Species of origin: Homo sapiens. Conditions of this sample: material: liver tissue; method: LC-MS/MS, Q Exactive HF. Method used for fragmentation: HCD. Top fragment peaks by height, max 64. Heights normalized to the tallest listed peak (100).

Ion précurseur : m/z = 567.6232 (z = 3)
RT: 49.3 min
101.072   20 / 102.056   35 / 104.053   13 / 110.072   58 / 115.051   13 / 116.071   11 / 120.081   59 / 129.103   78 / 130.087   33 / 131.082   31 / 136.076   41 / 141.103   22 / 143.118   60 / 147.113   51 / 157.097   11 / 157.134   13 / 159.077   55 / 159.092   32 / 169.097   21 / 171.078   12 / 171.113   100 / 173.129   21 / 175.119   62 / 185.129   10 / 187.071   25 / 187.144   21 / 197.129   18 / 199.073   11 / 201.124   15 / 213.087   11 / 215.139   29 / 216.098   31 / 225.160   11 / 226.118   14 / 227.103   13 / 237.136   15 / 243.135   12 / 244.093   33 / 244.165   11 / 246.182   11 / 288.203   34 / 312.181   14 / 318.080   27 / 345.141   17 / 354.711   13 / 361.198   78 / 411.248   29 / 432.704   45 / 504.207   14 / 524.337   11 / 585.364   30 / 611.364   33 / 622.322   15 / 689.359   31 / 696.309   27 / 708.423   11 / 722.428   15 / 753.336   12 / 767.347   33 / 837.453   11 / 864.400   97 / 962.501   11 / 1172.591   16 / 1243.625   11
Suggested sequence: TGGEIASTFDHPELVK
Confidence in the match: high, 99%
Mods: none
Molecular formula: C75H117N19O26
Theoretical neutral mass: 1699.8417 Da
Mass error: +3.6 ppm
Bonds covered: 10 of 15
Protein: T-complex protein 1 subunit beta (CCT2, P78371)
Location: 327-342
Taxon: Homo sapiens
Residues the ladder does not order: T1-G2, S7-F9, P12-L14
Interpreted peaks:
| m/z | ion |
|---|---|
| 147.11 | y1 |
| 246.18 | y2 |
| 585.36 | y5 |
| 722.43 | y6 |
| 837.45 | y7 |
| 1172.59 | y10 |
| 1243.63 | y11 |
| 622.32 | y11²⁺ |
| 159.08 | b2 |
| 216.10 | b3 |
| 345.14 | b4 |
| 864.40 | b9 |
| 129.10 | y1-H2O |
| 130.09 | y1-NH3 |
| 131.08 | a2 |
| 244.09 | int. GGE |
| 102.06 | imm(E) |
| 110.07 | imm(H) |
| 120.08 | imm(F) |